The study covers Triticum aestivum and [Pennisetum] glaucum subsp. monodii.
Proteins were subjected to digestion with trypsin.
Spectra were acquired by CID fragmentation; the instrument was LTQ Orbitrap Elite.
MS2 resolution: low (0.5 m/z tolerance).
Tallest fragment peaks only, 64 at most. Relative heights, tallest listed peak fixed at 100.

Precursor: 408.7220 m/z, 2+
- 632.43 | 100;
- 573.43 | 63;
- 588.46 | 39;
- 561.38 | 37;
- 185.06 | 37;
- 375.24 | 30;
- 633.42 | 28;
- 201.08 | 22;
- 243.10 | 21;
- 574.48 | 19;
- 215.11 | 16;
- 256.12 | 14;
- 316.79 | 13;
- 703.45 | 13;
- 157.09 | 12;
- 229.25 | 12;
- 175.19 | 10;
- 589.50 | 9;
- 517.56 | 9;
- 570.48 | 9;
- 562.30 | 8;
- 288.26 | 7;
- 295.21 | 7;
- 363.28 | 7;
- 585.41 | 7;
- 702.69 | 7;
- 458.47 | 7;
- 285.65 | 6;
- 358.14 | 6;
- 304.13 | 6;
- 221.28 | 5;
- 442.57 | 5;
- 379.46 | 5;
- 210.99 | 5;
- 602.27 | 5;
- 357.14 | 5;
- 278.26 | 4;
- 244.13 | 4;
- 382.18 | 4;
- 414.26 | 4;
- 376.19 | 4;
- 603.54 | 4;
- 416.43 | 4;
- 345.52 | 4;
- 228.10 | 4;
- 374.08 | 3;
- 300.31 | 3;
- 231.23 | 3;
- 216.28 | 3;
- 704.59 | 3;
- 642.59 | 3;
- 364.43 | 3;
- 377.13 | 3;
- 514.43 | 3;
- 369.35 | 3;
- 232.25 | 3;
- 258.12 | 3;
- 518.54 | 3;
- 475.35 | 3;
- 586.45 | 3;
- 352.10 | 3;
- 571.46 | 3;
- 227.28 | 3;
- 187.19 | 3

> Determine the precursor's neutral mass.
Taking the proton mass 1.00728 off the m/z and then multiplying by 2 gives 815.429 Da.

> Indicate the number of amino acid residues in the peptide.
Its length is 7 residues.

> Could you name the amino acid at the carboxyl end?
That is arginine (R).

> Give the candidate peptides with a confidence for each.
{"LAAWAER": "very strong, 99%"}

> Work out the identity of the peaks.
y5 = 632.43, y4 = 561.38, b2 = 185.06, y3 = 375.24, y5 iso1 = 633.42, b3 = 256.12, y5²⁺ = 316.79, y6 = 703.45, y1-H2O or a2 = 157.09, y1 = 175.19, y4 iso1 = 562.30, y2 = 304.13, y3 iso1 = 376.19, y6 iso1 = 704.59

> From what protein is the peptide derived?
glutathione transferase (LOC123058064, A0A3B6ECE2, Triticum aestivum), residues 239 to 245 (other genes whose proteins hold it: 28).

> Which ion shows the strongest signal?
The peak at m/z 632.43 belongs to y5, i.e. the last 5 residues (AWAER), charge 1+.

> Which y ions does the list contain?
y1, y2, y3, y4, y5 and y6.

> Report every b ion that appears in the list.
b2 and b3.